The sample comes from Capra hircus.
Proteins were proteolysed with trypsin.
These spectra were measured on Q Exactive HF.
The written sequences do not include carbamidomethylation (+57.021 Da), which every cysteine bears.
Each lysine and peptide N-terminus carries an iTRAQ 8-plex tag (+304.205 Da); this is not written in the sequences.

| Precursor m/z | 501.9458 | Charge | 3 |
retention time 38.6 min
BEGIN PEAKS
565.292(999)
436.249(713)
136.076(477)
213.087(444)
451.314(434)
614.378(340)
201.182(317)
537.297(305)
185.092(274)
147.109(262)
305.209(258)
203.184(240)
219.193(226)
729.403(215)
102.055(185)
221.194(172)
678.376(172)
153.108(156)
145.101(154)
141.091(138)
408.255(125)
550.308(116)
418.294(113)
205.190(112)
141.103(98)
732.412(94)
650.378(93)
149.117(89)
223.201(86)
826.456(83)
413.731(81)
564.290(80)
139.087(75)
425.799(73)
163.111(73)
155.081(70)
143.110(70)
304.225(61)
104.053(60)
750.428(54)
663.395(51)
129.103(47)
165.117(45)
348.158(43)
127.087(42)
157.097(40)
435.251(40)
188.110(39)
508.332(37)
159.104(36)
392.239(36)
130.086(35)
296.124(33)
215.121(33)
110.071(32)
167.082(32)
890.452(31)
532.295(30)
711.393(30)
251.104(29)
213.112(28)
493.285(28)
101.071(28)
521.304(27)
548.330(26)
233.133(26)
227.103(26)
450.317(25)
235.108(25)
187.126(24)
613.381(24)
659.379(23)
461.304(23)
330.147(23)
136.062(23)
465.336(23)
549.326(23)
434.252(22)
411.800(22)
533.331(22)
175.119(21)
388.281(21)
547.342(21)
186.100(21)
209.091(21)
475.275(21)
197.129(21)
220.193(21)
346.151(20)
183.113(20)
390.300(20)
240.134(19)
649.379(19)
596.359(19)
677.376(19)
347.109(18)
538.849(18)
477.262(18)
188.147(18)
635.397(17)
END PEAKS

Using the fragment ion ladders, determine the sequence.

Precursor at m/z 501.9458 and 3+, hence neutral mass 1502.816 Da.

y ions: C-terminus first, starting mass water plus a proton (19.018):
y1 451.314: +432.296 = K(+304.21)
y2 614.378: +163.064 = Y
y3 729.403: +115.025 = D
y4 826.456: +97.053 = P
How far from the last y ion to MH+? 677.37 = a gap that this step does not resolve

b ions read from the N-terminal end; the starting point is a proton (1.007):
b1 436.249: +435.242 = M with the terminal +304.21
b2 565.292: +129.043 = E
b3 678.376: +113.084 = L/I
b5 890.452: +212.076 = a mass that would fit D + P
How far from the last b ion to MH+ minus water? 595.36 = a mass that would fit K(+304.21) + Y

With a calculated mass of 1502.826 Da, MELPDYK is the matched peptide. The ladders do not distinguish L from I.

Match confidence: secure
Ion assignments:
- y1, 451.314
- y2, 614.378
- y3, 729.403
- y4, 826.456
- y4²⁺, 413.731
- b1, 436.249
- b2, 565.292
- b3, 678.376
- b5, 890.452
- y3-H2O, 711.393
- a1, 408.255
- a2, 537.297
- a3, 650.378
- int. PD-CO, 185.092
- int. PD, 213.087
- immonium E, 102.055
- immonium M, 104.053
- immonium Y, 136.076
- whole tag, 305.209